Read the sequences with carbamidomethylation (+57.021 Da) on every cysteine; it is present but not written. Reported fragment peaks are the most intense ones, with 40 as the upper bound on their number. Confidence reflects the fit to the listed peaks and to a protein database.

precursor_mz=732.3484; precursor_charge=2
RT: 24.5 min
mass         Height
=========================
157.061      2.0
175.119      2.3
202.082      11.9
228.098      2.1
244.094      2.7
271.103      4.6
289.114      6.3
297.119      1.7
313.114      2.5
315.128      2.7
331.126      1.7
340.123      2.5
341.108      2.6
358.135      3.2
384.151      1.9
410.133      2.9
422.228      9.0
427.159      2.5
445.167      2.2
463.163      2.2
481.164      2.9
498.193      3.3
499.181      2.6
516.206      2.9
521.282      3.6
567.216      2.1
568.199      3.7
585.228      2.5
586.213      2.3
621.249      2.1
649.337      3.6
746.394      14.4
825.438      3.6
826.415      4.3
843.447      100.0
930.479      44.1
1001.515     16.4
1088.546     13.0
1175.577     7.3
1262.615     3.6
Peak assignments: 175.119 y1 +R, 521.282 y5, 649.337 y7 +GA, 746.394 y8 +P, 843.447 y9 +P, 422.228 y9^2, 930.479 y10 +S, 1001.515 y11 +A, 1088.546 y12 +S, 1175.577 y13 +S, 1262.615 y14 +S, 202.082 b2 +SN, 289.114 b3 +S, 621.249 b7, 826.415 y9-NH3, 271.103 b3-H2O, 358.135 b4-H2O, 445.167 b5-H2O, 516.206 b6-H2O
Rank 1: SNSSSASPPGAGAFAR
Conf.: 99%
Competing matches: none found
Modifications: none
Calculated mass: 1462.6801 Da
Bonds covered: 10 of 15
Organism: Sordaria macrospora
Measured neutral mass: 1462.682 Da

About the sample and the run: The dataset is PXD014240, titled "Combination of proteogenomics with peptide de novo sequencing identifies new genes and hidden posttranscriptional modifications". In terms of species, the sample is from Sordaria macrospora. Enzymatic digestion was performed using trypsin.